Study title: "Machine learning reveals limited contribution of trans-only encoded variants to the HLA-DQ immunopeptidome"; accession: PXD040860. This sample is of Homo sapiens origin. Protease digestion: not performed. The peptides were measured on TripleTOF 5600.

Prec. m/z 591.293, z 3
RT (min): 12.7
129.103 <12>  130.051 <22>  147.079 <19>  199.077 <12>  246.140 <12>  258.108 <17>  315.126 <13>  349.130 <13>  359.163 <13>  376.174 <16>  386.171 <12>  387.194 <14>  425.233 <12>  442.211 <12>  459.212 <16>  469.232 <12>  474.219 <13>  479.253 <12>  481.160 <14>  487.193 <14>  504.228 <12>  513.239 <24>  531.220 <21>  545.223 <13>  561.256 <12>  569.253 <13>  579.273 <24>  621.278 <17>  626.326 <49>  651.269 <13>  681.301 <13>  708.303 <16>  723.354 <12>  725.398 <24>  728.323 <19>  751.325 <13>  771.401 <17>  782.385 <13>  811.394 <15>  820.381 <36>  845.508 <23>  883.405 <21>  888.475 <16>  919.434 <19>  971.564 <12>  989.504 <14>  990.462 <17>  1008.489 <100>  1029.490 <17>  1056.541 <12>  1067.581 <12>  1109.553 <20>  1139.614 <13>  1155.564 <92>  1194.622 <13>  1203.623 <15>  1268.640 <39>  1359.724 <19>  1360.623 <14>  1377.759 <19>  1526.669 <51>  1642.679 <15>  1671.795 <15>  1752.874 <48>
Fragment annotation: 1008.489 b10, 1155.564 b11, 626.326 b12-NH3(2+), 1268.640 b12, 579.273 b5, 130.051 b1, 147.079 y1, 919.434 b9-H2O, 990.462 b10-H2O, 258.108 y2-NH3, 708.303 b6, 376.174 y3, 359.163 y3-NH3, 569.253 b11-H2O(2+), 561.256 b5-H2O, 504.228 y4, 469.232 b9(2+)
Peptide: (ac)-SKPHSEAGTAFIQTQQ
Estimated probability: 55%
Could also be: SK(ac)PHSEAGTAFIQTQQ (confidence 40%)
Species: Homo sapiens